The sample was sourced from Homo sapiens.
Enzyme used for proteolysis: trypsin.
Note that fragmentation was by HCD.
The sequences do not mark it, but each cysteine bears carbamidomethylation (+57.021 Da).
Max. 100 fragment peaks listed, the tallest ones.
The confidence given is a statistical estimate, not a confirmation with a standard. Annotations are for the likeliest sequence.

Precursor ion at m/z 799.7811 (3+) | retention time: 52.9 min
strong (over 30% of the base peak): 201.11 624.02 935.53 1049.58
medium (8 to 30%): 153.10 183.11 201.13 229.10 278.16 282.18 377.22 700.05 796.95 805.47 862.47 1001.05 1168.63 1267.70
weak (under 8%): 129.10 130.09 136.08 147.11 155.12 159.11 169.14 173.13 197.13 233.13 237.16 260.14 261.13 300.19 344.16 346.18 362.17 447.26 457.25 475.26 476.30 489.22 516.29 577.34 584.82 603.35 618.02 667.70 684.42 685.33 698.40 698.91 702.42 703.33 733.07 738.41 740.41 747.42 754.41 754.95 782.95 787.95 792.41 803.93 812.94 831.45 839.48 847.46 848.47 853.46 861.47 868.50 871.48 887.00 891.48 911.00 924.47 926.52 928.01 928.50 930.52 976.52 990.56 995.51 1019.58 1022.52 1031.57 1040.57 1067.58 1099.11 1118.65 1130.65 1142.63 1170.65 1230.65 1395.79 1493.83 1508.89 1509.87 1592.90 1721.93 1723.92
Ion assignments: y1 +K (147.11), y2 +M (278.16), y3 +V (377.22), y4 +V (476.30), y5 +T (577.34), y6 +Y (740.41), y7 +K (868.50), y8 +Y (1031.57), y8 2+ (516.29), y9 +H (1168.63), y9 2+ (584.82), y10 +V (1267.70), y11 +K (1395.79), y11 2+ (698.40), y12 2+ +L (754.95), y13 2+ +T (805.47), y14 2+ +Y (887.00), y15 2+ +P (935.53), y16 2+ +M (1001.05), y17 2+ +P (1049.58), y17 3+ (700.05), y18 2+ +V (1099.11), y18 3+ (733.07), y19 2+ +S (1142.63), b2 +LS (201.13), b3 +V (300.19), b15 2+ (911.00), y1-H2O (129.10), y1-NH3 (130.09), y2-H2O (260.14), y13-NH3 (1592.90), y13-NH3 2+ (796.95), y15-H2O 2+ (926.52), y17-H2O 2+ (1040.57), b2-H2O (183.11), b3-H2O (282.18), a2 (173.13), int(VP-CO) (169.14), int(VP) (197.13), int(PM-CO) (201.11), int(PM) (229.10), int(PY-CO) (233.13), int(PY) (261.13), int(PYT-H2O) (344.16), int(PYT) (362.17), int(PYTL) (475.26), int(PMPY) (489.22), int(PYTLK) (603.35), int(PYTLKV) (702.42), immonium Y (136.08)
Peptide call: LSVPMPYTLKVHYKYTVVMK - very strong
Formula: C114H181N25O27S2
Monoisotopic mass: 2396.3000 Da
Precursor mass error: +8.9 ppm
Share of listed intensity explained: 74%
Bonds covered: 19 of 19
Protein: Neutrophil cytosol factor 2 (NCF2, P19878)
Organism: Homo sapiens